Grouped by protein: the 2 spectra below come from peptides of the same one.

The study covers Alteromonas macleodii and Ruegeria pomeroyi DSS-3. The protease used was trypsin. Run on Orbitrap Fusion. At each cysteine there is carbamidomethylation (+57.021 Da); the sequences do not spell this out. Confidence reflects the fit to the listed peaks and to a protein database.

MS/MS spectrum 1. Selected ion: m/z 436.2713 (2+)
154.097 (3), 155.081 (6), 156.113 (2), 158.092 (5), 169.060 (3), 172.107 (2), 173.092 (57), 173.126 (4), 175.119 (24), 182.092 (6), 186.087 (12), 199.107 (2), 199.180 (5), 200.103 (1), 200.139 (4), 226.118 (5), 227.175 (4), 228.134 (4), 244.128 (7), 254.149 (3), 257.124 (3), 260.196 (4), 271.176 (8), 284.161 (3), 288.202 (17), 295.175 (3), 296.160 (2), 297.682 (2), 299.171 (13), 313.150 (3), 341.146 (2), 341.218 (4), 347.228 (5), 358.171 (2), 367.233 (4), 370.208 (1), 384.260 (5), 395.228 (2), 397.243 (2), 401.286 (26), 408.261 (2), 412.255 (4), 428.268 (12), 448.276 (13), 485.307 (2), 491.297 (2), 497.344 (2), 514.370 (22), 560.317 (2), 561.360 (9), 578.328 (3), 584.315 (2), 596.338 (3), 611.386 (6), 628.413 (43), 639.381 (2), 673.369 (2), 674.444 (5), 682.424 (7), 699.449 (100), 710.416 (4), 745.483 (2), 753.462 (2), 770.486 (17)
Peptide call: TAANLLLR
Reliability: firm, 99%
Alternative assignments: none
Identified fragments: y6 = 699.45, b2 = 173.09, y5 = 628.41, y3 = 401.29, y1 = 175.12, y4 = 514.37, y2 = 288.20, y7 = 770.49, ANL internal = 299.17, AN internal = 186.09, y2-NH3 = 271.18, y6-NH3 = 682.42, b3 = 244.13, y5-NH3 = 611.39, b2-H2O = 155.08, LL-CO internal = 199.18, y3-NH3 = 384.26, b3-H2O = 226.12, y1-NH3 = 158.09, LL internal = 227.18, NL internal = 228.13, ANLL internal = 412.26, NLL internal = 341.22, NL-CO internal = 200.14, AAN internal = 257.12, b4-NH3 = 341.15, y4-NH3 = 497.34, b4 = 358.17, y7-NH3 = 753.46, AANL internal = 370.21

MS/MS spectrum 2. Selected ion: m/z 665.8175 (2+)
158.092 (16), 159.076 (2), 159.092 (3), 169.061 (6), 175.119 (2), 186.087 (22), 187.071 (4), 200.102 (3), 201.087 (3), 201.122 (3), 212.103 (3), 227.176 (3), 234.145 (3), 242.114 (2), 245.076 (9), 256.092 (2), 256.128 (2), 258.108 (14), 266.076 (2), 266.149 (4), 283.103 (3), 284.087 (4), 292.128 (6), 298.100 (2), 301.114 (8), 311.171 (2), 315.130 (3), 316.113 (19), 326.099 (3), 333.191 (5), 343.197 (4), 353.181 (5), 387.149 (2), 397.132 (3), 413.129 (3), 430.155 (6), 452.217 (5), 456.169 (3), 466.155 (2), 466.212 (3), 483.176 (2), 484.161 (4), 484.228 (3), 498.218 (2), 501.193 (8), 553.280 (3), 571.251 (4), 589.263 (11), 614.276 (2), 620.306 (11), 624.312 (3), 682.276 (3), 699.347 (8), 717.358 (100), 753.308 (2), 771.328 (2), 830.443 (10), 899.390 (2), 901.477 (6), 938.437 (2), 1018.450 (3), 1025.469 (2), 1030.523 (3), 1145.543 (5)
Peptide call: NADEALPPASMSK
Reliability: firm, 99%
Alternative assignments: none
Identified fragments: y7 = 717.36, b2 = 186.09, ADE internal = 316.11, a2 = 158.09, y6 = 620.31, y8 = 830.44, DE internal = 245.08, b5 = 501.19, y7-H2O = 699.35, b3 = 301.11, y9 = 901.48, b2-NH3 = 169.06, b4 = 430.16, PPAS internal = 353.18, y11 = 1145.54, y4 = 452.22, PPA internal = 266.15, b3-NH3 = 284.09, PPASMS internal = 571.25, b5-NH3 = 484.16, EA internal = 201.09, b4-NH3 = 413.13, y2 = 234.15, b3-H2O = 283.10, y10 = 1030.52, ADEA internal = 387.15, ADE-H2O internal = 298.10, AS internal = 159.08, PAS internal = 256.13, b6 = 614.28
Likely co-fragmented peptide: ADHSTTSAQASDAQAGYWK [z=3] - b2 = 187.07, y2 = 333.19, y4 = 553.28, y5 = 624.31, b8 = 771.33, b9 = 899.39, y8 = 938.44, y9 = 1025.47

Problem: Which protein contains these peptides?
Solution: serine-type D-Ala-D-Ala carboxypeptidase (SPO2739, Q5LPW0, Ruegeria pomeroyi).

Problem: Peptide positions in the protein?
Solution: NADEALPPASMSK (46-58), TAANLLLR (371-378).

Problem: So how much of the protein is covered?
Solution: 21 of 388 residues (5%).